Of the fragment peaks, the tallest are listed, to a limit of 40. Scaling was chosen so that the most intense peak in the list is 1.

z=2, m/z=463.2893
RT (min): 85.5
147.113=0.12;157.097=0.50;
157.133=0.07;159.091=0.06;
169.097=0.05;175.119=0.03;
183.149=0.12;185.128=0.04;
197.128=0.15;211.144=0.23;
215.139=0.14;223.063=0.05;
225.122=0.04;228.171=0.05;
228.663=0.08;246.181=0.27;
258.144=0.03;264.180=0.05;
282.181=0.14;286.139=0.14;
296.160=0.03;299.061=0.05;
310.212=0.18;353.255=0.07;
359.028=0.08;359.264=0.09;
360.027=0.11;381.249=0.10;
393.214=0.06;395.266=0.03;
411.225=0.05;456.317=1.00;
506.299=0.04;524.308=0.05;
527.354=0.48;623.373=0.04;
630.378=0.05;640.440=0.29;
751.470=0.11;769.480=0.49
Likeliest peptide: GVEIAPLVK (secure, 99%)
Mods: none
Calculated monoisotopic mass: 924.5644 Da
Mass error: -0.4 ppm
Explained intensity: 82%
Bonds covered: 7 of 8
Protein: Putative disulphide-isomerase (Bd1341, Q6MNB8)
Residues: 56-64
Taxon: Bdellovibrio bacteriovorus
Precursor neutral mass: 924.564 Da
Stretches of unproven order: G1-V2
Ion assignments:
147.113=0.12 = y_1+;157.097=0.50 = b_2+;
157.133=0.07 = int(IA-CO);159.091=0.06 = unassigned;
169.097=0.05 = int(AP);175.119=0.03 = unassigned;
183.149=0.12 = int(PL-CO);185.128=0.04 = int(IA);
197.128=0.15 = unassigned;211.144=0.23 = int(PL);
215.139=0.14 = unassigned;223.063=0.05 = unassigned;
225.122=0.04 = unassigned;228.171=0.05 = y_2-H2O+;
228.663=0.08 = y_4++;246.181=0.27 = y_2+;
258.144=0.03 = a_3+;264.180=0.05 = y_5++;
282.181=0.14 = int(IAP);286.139=0.14 = b_3+;
296.160=0.03 = unassigned;299.061=0.05 = unassigned;
310.212=0.18 = int(PLV);353.255=0.07 = unassigned;
359.028=0.08 = unassigned;359.264=0.09 = y_3+;
360.027=0.11 = unassigned;381.249=0.10 = int(APLV);
393.214=0.06 = unassigned;395.266=0.03 = int(IAPL);
411.225=0.05 = int(EIAP);456.317=1.00 = y_4+;
506.299=0.04 = unassigned;524.308=0.05 = unassigned;
527.354=0.48 = y_5+;623.373=0.04 = unassigned;
630.378=0.05 = unassigned;640.440=0.29 = y_6+;
751.470=0.11 = y_7-H2O+;769.480=0.49 = y_7+

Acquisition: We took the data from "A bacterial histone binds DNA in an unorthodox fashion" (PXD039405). Protease for the digest: trypsin. Fragmentation | HCD.